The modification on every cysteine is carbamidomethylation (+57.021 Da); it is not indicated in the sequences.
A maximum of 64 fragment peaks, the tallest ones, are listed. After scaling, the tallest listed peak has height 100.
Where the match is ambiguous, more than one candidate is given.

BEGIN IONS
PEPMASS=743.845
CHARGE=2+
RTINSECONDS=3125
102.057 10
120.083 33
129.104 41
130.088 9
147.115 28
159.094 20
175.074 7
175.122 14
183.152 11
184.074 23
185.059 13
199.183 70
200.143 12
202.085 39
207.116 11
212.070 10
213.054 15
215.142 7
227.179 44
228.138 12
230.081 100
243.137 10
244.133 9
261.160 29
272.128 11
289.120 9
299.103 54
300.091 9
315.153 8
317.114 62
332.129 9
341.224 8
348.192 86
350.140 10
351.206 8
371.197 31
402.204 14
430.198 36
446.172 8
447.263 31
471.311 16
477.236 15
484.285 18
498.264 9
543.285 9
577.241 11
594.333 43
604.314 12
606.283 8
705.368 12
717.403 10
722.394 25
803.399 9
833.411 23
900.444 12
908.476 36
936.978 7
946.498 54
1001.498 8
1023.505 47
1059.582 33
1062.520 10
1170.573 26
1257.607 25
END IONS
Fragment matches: y1 = 147.12; y2 = 261.16; y3 = 348.19; y4 = 447.26; y5 = 594.33; y6 = 722.39; y7 = 908.48; y8 = 1023.51; y9 = 1170.57; y10 = 1257.61; b2 = 230.08; b3 = 317.11; y1-H2O = 129.10; y1-NH3 = 130.09; y2-NH3 = 244.13; y6-NH3 = 705.37; b2-H2O = 212.07; b2-NH3 = 213.05; b3-H2O = 299.10; b3-NH3 = 300.09; b4-H2O = 446.17; a2 = 202.09; a3 = 289.12; internal DSF-H2O = 332.13; internal DSF = 350.14; imm F = 120.08; imm W = 159.09
Best candidate: NDSFDWQFVSNK [99%]
Mods: none | Matched intensity: 57% | Cleavages seen: 10 of 11 | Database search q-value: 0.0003 | Precursor neutral mass: 1485.675 Da

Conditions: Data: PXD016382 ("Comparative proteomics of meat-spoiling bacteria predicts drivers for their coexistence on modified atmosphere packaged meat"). Peptides were generated by digestion with trypsin. Setup: Q Exactive HF-X, HCD.